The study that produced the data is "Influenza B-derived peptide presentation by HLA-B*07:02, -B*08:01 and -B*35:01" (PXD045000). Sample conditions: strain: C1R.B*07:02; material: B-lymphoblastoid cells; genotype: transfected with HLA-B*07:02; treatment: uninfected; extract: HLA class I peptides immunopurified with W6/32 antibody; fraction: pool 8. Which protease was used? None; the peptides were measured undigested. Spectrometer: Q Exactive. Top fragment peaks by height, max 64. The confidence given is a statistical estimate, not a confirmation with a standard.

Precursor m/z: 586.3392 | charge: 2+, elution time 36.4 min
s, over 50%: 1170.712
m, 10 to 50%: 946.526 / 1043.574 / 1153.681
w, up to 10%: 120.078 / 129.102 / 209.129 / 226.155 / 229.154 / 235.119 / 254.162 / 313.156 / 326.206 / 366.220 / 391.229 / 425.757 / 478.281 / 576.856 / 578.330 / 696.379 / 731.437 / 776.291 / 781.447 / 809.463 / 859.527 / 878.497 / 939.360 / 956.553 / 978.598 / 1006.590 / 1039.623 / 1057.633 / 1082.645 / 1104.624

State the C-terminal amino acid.
F, phenylalanine.

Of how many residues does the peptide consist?
Residue count: 9.

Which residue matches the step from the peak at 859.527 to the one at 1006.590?
Delta = 147.063; match: phenylalanine (F) (residue mass 147.068).

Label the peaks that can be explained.
313.156: y2; 696.379: y5; 809.463: y6; 946.526: y7; 1043.574: y8; 226.155: b2; 859.527: b7; 1006.590: b8; 209.129: b2-NH3; 978.598: a8; 120.078: imm F

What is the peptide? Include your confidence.
KPHLRNLFF - 0.99

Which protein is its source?
Flap endonuclease GEN homolog 1 (GEN1, Q17RS7), residues 50 to 58.

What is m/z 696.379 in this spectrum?
That's y5 at m/z 696.379, in other words the last 5 residues (RNLFF), charge 1+.